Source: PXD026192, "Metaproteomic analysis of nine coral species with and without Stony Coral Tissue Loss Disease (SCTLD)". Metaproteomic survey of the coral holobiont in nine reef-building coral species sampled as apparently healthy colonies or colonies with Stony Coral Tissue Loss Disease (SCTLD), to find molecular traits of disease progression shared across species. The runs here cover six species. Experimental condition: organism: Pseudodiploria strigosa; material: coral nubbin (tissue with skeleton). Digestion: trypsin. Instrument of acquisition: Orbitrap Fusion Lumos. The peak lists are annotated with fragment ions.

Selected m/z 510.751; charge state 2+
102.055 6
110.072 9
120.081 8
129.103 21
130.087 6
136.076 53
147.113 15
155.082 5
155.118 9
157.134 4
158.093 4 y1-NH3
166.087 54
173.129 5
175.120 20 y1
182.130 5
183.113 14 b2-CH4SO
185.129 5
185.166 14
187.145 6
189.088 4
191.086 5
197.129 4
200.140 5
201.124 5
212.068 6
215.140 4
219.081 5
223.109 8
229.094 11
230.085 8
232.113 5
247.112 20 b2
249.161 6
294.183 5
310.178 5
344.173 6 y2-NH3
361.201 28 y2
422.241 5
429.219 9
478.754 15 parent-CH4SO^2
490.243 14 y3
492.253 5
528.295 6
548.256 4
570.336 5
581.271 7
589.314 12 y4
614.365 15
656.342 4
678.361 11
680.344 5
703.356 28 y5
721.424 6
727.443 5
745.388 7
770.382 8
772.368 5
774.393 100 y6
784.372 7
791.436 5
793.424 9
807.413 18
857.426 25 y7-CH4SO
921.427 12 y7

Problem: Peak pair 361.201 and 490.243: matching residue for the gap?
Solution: The gap comes to 129.042. The residue that fits is glutamine (Q) with deamidation, residue mass 129.043.

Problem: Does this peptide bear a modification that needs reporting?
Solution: Yes. To report: oxidation on M2 and deamidation on Q6.

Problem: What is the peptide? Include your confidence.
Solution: VM[+15.9949]ANVQ[+0.9840]WR [0.99]